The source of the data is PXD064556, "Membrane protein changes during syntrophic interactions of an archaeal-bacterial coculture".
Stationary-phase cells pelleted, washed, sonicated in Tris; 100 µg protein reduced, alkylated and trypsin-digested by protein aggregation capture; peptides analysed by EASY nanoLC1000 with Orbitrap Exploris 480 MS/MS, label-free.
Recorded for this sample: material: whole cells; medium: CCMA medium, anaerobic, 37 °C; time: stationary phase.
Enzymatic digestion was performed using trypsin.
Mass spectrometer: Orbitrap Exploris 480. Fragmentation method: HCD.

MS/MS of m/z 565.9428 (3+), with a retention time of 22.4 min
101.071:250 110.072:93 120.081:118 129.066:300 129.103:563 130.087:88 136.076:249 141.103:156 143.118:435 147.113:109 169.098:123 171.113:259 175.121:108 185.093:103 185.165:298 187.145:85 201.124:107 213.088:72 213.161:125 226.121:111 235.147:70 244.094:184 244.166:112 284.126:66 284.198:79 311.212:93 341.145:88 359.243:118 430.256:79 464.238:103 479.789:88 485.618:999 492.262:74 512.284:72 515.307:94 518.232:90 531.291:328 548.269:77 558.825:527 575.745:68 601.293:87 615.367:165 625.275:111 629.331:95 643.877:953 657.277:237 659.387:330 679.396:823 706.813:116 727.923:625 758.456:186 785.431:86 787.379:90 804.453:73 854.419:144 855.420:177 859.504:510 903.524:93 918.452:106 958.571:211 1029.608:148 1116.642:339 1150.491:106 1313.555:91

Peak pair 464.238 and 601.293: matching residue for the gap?
The gap is 137.055, which matches histidine (H), residue mass 137.059.

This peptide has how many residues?
Peptide length = 14 residues.

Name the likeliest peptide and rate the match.
AVIVYDTM[Oxidation]WHSTEK, probability 99%

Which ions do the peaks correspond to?
129.10 [y1-H2O+] | 143.12 [a2+] | 171.11 [b2+] | 136.08 [imm(Y)] | 657.28 [y10++] | 706.81 [y11++] | 625.28 [y10-CH4SO++] | 147.11 [y1+] | 1150.49 [y9+] | 464.24 [y4+] | 110.07 [imm(H)] | 1313.56 [y10+] | 787.38 [y6+] | 518.23 [y8++] | 130.09 [y1-NH3+] | 601.29 [y5+] | 284.20 [b3+] | 575.75 [y9++]
Probably mixed in: GADPAGISAVTVKGDIAR (3+), giving 129.07 [b2+] | 175.12 [y1+] | 244.09 [b3+] | 341.15 [b4+] | 359.24 [y3+] | 531.29 [y5+] | 659.39 [y6+] | 758.46 [y7+] | 859.50 [y8+] | 958.57 [y9+] | 1029.61 [y10+] | 1116.64 [y11+]